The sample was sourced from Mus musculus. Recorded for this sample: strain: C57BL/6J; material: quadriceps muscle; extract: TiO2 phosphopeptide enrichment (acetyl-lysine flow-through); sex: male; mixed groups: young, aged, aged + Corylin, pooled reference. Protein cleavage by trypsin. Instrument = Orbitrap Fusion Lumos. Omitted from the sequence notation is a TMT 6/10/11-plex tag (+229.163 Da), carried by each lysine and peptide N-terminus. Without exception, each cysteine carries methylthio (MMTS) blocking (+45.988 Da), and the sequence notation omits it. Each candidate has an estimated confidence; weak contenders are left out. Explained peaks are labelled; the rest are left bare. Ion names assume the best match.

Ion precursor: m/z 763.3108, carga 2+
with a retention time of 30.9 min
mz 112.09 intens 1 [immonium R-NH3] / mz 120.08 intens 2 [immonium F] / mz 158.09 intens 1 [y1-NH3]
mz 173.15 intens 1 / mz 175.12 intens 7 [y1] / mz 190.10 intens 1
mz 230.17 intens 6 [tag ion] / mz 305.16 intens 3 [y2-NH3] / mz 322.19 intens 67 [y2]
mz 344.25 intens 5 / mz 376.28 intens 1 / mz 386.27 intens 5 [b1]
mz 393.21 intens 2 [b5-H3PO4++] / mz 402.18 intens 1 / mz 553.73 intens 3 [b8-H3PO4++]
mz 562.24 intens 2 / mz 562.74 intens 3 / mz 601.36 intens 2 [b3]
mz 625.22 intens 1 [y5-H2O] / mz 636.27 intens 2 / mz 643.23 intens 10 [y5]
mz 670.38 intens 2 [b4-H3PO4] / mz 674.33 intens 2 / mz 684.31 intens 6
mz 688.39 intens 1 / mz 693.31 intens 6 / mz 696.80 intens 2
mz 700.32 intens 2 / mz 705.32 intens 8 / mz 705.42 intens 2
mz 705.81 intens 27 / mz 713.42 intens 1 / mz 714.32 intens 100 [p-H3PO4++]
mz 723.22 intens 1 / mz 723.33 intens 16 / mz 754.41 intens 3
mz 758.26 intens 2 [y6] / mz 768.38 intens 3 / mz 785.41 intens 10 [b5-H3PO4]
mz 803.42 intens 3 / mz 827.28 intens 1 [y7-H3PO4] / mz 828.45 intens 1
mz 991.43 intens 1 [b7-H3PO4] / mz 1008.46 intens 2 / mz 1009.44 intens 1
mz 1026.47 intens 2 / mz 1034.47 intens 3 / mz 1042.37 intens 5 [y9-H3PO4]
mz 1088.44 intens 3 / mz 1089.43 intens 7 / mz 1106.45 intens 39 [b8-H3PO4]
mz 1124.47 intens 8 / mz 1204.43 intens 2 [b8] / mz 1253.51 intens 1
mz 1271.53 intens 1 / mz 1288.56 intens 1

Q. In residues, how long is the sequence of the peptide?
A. The peptide is 10 residues long.

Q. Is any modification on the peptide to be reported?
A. Yes. To be listed: phosphorylation on S4.

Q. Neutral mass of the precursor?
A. The value is 1524.607 Da, the product of (m/z − 1.00728) and 2.

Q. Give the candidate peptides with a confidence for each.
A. RSQS[Phospho]DCGDFR
How sure: almost certain

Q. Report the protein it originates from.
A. CapZ-interacting protein (Rcsd1, Q3UZA1), residues 176 to 185.

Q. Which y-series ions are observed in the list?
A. y1, y2, y5 and y6.